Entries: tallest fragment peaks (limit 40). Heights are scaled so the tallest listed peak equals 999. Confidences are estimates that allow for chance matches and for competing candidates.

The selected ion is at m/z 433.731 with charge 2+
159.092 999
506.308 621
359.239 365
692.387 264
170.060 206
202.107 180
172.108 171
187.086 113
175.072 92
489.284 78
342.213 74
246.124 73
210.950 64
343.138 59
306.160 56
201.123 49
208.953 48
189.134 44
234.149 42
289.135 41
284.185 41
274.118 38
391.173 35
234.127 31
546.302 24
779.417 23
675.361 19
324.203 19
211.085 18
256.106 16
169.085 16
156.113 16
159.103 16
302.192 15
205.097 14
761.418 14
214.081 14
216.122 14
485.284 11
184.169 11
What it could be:
1. SSWFGLR(me) (confidence 90%)
Calculated mass: 865.4446 Da
Matched intensity: 74%
Backbone bonds with an ion: 5 of 6
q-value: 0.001
From protein: Rab11 family-interacting protein 5 (Rab11fip5, Q8R361)
Organism: Mus musculus
Order taken from the database: G5-L6
Identified fragments: Imm-W (159.092); y1-NH3 (172.108); b2 (175.072); y1 (189.134); internal-FG (205.097); internal-SW-CO (246.124); internal-SW-H2O (256.106); internal-SW (274.118); y3-NH3 (342.213); b3-H2O (343.138); y3 (359.239); internal-WFG (391.173); y4-NH3 (489.284); y4 (506.308); y5-NH3 (675.361); y5 (692.387); y6 (779.417)

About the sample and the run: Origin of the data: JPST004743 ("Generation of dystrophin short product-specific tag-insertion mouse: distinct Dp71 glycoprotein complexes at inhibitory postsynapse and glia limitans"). The biological source of the sample is Mus musculus. Peptides were generated by digestion with trypsin. Fragmentation by HCD; spectra measured on Q Exactive.